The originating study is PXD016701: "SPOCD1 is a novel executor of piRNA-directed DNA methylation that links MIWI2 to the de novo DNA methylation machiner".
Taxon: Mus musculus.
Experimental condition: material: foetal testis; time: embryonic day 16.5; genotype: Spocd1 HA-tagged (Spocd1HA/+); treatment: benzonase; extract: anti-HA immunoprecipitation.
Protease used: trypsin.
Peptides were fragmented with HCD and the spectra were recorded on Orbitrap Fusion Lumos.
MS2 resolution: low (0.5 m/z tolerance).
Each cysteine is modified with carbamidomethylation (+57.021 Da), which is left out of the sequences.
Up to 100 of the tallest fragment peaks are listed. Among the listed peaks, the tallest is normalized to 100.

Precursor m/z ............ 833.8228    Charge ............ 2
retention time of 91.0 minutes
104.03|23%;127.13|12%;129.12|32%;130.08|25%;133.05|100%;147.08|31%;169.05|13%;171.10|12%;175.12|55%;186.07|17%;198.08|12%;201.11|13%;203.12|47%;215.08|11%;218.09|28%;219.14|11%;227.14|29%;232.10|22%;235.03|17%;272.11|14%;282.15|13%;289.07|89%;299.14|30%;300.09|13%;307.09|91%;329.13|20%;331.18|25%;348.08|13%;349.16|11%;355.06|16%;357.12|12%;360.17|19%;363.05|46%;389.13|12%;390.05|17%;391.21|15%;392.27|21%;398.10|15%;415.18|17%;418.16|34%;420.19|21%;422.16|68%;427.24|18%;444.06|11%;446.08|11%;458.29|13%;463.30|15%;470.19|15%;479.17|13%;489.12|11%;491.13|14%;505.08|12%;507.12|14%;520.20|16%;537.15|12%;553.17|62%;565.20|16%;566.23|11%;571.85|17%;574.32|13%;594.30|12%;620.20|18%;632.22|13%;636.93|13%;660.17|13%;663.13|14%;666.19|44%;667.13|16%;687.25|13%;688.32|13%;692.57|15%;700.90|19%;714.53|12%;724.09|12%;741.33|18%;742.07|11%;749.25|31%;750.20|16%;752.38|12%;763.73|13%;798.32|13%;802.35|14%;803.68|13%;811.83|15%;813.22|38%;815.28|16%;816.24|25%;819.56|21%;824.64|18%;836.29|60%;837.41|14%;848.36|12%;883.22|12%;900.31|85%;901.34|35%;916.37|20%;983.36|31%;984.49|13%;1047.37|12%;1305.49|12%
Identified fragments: 147.08 [y1 +K], 307.09 [y2 +C], 422.16 [y3 +D], 553.17 [y4 +M], 666.19 [y5 +L], 813.22 [y6 +M(ox)], 900.31 [y7 +S], 1047.37 [y8 +F], 203.12 [b2 +MA], 363.05 [b3 +C], 420.19 [b4 +G], 491.13 [b5 +A], 620.20 [b6 +E], 129.12 [y1-H2O], 289.07 [y2-H2O], 749.25 [b7-H2O], 836.29 [b8-H2O], 983.36 [b9-H2O], 175.12 [a2], 667.13 [y5 isotope], 750.20 [b7-H2O isotope], 837.41 [b8-H2O isotope], 901.34 [y7 isotope], 984.49 [b9-H2O isotope]
Peptide call: MACGAEFSM(ox)LMDCK, probability 0.99
Mods: oxidation on M9
Elemental formula: C66H107N17O23S5
Monoisotopic mass: 1665.6329 Da
Precursor error: -1.1 ppm
Share of listed intensity explained: 43%
Bonds covered: 12 of 13
Protein: Protein RCC2 (Rcc2, Q8BK67)
Organism: Mus musculus
Measured neutral mass: 1665.631 Da
Order not shown by the fragments: M1-A2